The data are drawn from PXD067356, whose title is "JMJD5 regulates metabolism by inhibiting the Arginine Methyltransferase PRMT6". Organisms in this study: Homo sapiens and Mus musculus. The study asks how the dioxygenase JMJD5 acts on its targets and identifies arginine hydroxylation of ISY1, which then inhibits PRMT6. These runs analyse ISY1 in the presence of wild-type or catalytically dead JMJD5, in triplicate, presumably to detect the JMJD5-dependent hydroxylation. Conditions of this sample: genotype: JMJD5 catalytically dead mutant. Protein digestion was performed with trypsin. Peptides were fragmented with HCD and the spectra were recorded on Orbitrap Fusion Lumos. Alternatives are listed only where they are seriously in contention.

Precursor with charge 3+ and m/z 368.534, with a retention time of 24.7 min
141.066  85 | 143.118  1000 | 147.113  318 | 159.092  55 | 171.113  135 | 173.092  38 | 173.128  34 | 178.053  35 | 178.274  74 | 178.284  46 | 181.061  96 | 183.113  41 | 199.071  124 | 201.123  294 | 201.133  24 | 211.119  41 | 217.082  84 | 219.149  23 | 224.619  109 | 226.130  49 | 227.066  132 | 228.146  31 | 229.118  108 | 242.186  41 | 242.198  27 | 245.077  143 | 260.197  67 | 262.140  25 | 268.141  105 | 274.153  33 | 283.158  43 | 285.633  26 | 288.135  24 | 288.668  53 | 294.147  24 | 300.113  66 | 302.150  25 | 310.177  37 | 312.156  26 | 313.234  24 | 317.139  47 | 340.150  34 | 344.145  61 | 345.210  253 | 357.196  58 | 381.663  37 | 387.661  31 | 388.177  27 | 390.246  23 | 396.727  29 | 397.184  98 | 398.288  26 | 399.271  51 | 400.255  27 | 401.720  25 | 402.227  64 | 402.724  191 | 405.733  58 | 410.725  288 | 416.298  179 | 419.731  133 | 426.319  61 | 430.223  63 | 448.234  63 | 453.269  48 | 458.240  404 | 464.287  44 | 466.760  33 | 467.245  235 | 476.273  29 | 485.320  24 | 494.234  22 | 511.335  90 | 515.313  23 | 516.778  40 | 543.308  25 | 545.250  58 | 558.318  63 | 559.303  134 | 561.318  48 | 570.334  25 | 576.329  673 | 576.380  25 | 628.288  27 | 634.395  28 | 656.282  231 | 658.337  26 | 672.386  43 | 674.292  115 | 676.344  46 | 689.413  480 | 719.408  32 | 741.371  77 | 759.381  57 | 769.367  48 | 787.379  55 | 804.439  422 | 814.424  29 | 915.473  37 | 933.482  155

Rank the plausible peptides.
1. AVEDLC(cam)RIK [confident, 99%]

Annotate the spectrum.
ion	m/z
a2	143.118
y4	576.329
y5	689.413
y6	804.439
y7-H2O(2+)	458.240
y1	147.113
VE-CO internal	201.123
y5(2+)	345.210
y7(2+)	467.245
y6(2+)	402.724
y3	416.298
y7	933.482
ED internal	245.077
b2	171.113
y4-NH3	559.303
ED-H2O internal	227.066
VE internal	229.118
ED-CO internal	217.082
y2	260.197
LC(cam)R internal	430.223
y4-H2O	558.318
VED internal	344.145
DLC(cam)R internal	545.250
y4(2+)	288.668
y3-NH3	399.271
C(cam)R internal	317.139
y5-NH3	672.386
y2-H2O	242.186
y8(2+)	516.778
y7-H2O	915.473
y3-H2O	398.288
LC(cam)RI internal	543.308

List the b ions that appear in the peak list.
b2.